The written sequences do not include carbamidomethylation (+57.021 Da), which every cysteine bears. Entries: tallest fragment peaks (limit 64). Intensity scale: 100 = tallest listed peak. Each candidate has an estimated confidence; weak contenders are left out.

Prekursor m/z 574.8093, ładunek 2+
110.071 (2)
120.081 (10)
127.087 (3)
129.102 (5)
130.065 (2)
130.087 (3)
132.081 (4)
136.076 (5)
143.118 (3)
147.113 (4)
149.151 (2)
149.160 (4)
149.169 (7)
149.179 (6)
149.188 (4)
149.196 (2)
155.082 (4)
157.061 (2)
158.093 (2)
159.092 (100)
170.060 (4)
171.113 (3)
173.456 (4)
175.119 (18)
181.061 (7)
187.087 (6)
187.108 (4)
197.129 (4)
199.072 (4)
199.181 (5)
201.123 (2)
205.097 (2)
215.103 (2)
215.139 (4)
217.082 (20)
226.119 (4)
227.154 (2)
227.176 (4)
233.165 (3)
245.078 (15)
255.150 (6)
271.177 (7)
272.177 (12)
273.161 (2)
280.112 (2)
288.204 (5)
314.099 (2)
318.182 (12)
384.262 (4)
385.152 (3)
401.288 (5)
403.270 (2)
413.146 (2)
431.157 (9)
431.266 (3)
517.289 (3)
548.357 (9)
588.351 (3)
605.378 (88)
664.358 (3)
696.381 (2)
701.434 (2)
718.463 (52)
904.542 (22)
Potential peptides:
1. DEWIGFILR [very strong, 99%]
Elemental formula: C55H81N13O14
Monoisotopic mass: 1147.6026 Da
Explained intensity: 73%
Bond coverage: 7 of 8
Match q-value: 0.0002
From protein: Uncharacterized protein (HMPREF0397_1326, D5RDP1)
Protein's organism: Fusobacterium nucleatum
Neutral mass: 1147.604 Da
Identified fragments:
120.081	F immonium
143.118	internal IG-CO
158.093	y_1-NH3
159.092	W immonium
171.113	internal IG
175.119	y_1
199.181	internal IL-CO
205.097	internal GF
217.082	a_2
227.176	internal IL
245.078	b_2
271.177	y_2-NH3
288.204	y_2
318.182	internal IGF
384.262	y_3-NH3
401.288	y_3
413.146	b_3-H2O
431.157	b_3
431.266	internal IGFI
548.357	y_4
588.351	y_5-NH3
605.378	y_5
701.434	y_6-NH3
718.463	y_6
904.542	y_7

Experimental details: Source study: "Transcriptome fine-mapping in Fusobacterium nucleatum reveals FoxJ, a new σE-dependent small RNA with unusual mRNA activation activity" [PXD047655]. Derived from Fusobacterium nucleatum subsp. nucleatum ATCC 23726. The sample: strain: ATCC 23726; material: cells; genome: NZ_CP028109.1. The proteins had been digested by trypsin. Note that the data were acquired on Orbitrap Fusion with HCD fragmentation.